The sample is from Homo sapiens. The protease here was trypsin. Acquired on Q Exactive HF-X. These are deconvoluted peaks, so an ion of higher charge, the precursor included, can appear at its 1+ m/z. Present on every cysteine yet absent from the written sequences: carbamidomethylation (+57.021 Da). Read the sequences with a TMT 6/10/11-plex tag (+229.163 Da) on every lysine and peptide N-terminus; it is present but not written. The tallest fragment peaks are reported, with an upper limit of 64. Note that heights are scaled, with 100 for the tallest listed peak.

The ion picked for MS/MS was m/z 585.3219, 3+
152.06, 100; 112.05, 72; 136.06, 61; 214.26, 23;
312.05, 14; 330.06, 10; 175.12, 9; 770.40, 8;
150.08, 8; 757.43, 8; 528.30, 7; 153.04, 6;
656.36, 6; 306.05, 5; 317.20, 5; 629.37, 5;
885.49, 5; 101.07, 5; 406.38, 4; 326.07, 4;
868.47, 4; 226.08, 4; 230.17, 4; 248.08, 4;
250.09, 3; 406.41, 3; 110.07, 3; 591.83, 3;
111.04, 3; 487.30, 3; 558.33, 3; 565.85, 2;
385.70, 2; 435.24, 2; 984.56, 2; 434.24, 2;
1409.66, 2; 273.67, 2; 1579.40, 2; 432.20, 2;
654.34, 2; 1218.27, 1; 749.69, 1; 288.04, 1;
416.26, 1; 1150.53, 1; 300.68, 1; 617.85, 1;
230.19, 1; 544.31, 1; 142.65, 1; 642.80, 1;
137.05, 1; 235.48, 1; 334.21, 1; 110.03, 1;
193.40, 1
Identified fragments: {"175.12": "y1 +R", "416.26": "y4 +GAL", "487.30": "y5 +A", "558.33": "y6 +A", "629.37": "y7 +A", "757.43": "y8 +Q", "885.49": "y9 +Q", "984.56": "y10 +V", "317.20": "b1 +S", "528.30": "b3 +PN", "656.36": "b4 +Q", "770.40": "b5 +N", "868.47": "y9-NH3", "101.07": "immonium Q", "230.17": "cleaved tag"}
Leading candidate: SPNQNVQQAAAGALR
Estimated confidence: 90%
Modifications: only the fixed ones | Formula: C70[13C]4H125N24[15N]O24 | Monoisotopic mass: 1752.9434 Da | Error: +0.3 ppm | Share of listed intensity explained: 17% | Bond coverage: 11 of 14 | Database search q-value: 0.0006 | From protein: Plakophilin-1 (PKP1, Q13835) | Taxon: Homo sapiens | Precursor neutral mass: 1752.944 Da | Residues the ladder does not order: P2-N3, G12-L14